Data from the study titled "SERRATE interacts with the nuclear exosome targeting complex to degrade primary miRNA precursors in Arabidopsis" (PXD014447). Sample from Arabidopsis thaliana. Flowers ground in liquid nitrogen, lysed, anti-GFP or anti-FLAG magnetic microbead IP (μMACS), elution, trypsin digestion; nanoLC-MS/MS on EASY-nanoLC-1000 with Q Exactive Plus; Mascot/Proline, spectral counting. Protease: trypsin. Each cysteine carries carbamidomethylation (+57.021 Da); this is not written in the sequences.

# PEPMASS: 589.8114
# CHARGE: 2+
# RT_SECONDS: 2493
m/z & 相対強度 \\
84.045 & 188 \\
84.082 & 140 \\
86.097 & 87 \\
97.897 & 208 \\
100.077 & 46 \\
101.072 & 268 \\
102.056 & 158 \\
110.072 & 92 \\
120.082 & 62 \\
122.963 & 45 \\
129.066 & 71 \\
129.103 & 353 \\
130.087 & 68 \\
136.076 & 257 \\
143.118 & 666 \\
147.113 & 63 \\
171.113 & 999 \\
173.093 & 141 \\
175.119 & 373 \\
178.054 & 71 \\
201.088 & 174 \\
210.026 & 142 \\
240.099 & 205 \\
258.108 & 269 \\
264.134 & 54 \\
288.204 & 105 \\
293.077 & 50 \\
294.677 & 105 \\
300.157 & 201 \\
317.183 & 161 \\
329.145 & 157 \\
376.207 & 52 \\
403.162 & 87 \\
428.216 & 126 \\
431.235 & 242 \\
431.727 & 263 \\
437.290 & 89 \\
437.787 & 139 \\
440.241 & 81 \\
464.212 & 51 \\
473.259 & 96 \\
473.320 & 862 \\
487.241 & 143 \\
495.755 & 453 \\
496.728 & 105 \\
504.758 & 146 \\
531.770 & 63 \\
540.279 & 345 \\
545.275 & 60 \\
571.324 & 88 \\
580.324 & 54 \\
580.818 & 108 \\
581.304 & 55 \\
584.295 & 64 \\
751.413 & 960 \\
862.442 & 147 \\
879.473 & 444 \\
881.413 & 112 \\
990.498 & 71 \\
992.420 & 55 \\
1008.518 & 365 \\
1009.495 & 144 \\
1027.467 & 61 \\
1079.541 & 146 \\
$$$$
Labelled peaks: 175.119 -> y1, 288.204 -> y2, 473.320 -> y4, 294.677 -> y5++, 751.413 -> y6, 376.207 -> y6++, 879.473 -> y7, 440.241 -> y7++, 1008.518 -> y8, 504.758 -> y8++, 1079.541 -> y9, 540.279 -> y9++, 171.113 -> b2, 300.157 -> b3, 428.216 -> b4, 571.324 -> y5-NH3, 862.442 -> y7-NH3, 431.727 -> y7-NH3++, 990.498 -> y8-H2O, 495.755 -> y8-H2O++, 531.770 -> y9-NH3++, 143.118 -> a2, 581.304 -> precursor-NH3++, 173.093 -> AE-CO internal, 201.088 -> AE internal, 240.099 -> EQ-H2O internal, 258.108 -> EQ internal, 329.145 -> AEQ internal, 464.212 -> YN[Deamidated]GK internal, 84.045 -> imm(E-H2O), 84.082 -> imm(K-NH3), 86.097 -> imm(L/I), 101.072 -> imm(Q), 102.056 -> imm(E), 136.076 -> imm(Y)
Best match: VAEQYN[Deamidated]GKLR
Posterior probability: 99%
Could also be: n/a
Mods: deamidation on N6
Chemical formula: C51H83N15O17
Theoretical neutral mass: 1177.6091 Da
Precursor error: -0.8 ppm
Matched intensity: 75%
Measured neutral mass: 1177.608 Da
Order not fixed by the main ion series: G7-K8